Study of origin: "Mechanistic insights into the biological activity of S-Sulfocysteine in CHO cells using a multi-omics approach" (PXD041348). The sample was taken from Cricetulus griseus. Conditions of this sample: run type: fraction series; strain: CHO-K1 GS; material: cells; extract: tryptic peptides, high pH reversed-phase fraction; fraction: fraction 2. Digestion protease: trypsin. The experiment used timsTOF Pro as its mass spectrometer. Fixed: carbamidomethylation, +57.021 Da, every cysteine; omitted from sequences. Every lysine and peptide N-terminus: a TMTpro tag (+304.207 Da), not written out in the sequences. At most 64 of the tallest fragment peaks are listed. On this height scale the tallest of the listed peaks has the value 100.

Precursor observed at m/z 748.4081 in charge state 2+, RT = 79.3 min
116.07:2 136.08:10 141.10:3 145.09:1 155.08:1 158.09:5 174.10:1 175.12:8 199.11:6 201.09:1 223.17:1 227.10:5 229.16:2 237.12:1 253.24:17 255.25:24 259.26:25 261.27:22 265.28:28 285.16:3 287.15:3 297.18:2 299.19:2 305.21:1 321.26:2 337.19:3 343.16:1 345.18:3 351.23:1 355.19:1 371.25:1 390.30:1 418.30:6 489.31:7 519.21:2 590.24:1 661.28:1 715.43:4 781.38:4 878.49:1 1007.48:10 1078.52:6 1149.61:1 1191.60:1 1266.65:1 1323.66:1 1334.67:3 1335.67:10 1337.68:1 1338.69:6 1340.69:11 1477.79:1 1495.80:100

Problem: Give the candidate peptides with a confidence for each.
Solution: LAPEYEAAATR
Est. probability: 0.99

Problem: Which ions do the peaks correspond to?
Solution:
136.08: imm(Y)
158.09: y(1)-NH3
175.12: y(1)
305.21: whole tag
390.30: a(1)
418.30: b(1)
715.43: b(4)
781.38: y(7)
878.49: b(5)
1007.48: y(9)
1078.52: y(10)
1149.61: b(8)
1495.80: precursor

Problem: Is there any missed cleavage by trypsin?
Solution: Count: 0.

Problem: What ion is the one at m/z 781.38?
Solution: Peak m/z 781.38 -> y(7): the last 7 residues (YEAAATR), charge 1+.

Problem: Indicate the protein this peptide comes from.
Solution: Protein disulfide-isomerase (Pdia3, Q91Z81), residues 63 to 73 (not unique: other genes encoding it, 1).

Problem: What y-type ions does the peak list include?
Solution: y1, y7, y9 and y10.